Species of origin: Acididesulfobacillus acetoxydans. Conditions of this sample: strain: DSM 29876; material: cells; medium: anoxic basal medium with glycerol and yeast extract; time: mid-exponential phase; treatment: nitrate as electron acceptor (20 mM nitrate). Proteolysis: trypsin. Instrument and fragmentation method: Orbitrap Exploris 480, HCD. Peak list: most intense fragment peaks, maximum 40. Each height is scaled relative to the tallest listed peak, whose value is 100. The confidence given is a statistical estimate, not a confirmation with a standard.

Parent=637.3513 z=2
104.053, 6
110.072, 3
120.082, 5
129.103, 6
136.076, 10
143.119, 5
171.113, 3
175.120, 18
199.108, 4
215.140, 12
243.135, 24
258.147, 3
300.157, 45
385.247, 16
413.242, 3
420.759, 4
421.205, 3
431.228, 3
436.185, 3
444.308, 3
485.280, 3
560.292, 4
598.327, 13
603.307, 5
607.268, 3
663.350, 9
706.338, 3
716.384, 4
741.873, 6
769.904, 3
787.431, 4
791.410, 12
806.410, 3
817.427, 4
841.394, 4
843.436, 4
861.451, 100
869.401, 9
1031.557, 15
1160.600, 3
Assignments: {"175.120": "y1 +R", "663.350": "y5", "861.451": "y7 +PT", "431.228": "y7(2+)", "1031.557": "y9 +GI", "1160.600": "y10 +E", "243.135": "b2 +IE", "300.157": "b3 +G", "413.242": "b4 +I", "843.436": "y7-H2O", "215.140": "a2", "385.247": "a4", "143.119": "internal GI-CO", "171.113": "internal GI", "199.108": "internal PT", "136.076": "immonium Y"}
Peptide matches: {"IEGIPTPYLDR": "fairly high"}
Chemical formula: C58H92N14O18; Monoisotopic mass: 1272.6714 Da; Error: +13.1 ppm; Explained intensity: 70%; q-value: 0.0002; Neutral mass: 1272.688 Da
Further peaks fit a co-eluting peptide: MGFDRVYPPGTMPEEPIADLRR/4 at m/z 637.57, with y3 444.308, b5 607.268, b6 706.338, b7 869.401